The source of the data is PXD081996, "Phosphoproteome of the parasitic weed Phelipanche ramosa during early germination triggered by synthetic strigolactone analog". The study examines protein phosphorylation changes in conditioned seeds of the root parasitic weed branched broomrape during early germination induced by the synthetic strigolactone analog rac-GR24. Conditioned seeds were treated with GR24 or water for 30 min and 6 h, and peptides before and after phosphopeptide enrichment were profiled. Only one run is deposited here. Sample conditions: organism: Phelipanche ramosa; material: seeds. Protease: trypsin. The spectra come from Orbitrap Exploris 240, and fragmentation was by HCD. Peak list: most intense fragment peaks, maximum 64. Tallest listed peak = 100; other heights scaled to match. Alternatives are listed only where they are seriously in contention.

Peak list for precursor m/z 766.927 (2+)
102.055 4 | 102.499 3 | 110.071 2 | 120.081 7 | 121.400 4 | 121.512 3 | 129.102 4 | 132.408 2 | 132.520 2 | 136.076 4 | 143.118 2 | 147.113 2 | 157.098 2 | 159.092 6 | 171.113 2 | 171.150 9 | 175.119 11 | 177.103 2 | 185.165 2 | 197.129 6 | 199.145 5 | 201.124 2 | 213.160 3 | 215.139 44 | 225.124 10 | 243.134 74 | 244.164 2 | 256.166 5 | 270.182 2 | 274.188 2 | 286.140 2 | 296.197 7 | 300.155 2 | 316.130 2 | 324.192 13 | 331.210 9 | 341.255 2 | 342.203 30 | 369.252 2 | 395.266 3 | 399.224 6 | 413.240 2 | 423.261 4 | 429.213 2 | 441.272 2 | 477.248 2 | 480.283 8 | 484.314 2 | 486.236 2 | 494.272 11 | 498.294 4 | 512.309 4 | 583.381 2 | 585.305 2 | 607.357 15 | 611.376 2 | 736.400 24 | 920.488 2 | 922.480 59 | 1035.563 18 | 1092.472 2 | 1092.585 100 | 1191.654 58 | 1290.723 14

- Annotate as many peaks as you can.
  1092.585 y9+ | 243.134 b2+ | 922.480 y7+ | 1191.654 y10+ | 215.139 a2+ | 342.203 b3+ | 736.400 y6+ | 1035.563 y8+ | 607.357 y5+ | 1290.723 y11+ | 324.192 b3-H2O+ | 494.272 y4+ | 175.119 y1+ | 225.124 b2-H2O+ | 171.150 int. VV-CO | 331.210 y3+ | 480.283 b5-H2O+ | 159.092 W immonium | 256.166 int. VVG | 199.145 int. VV | 129.102 int. VG-CO | 498.294 b5+ | 423.261 b4-H2O+ | 136.076 Y immonium | 102.055 a1+ | 213.160 int. LV | 270.182 int. VGL | 486.236 int. GLWE | 441.272 b4+ | 316.130 int. WE | 143.118 int. GL-CO | 611.376 b6+ | 185.165 int. LV-CO | 477.248 y4-NH3+ | 274.188 y2+ | 369.252 int. LVVG | 157.098 int. VG | 429.213 int. LWE | 171.113 int. GL | 583.381 a6+

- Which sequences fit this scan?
  ELVVGLWELYGVR 0.99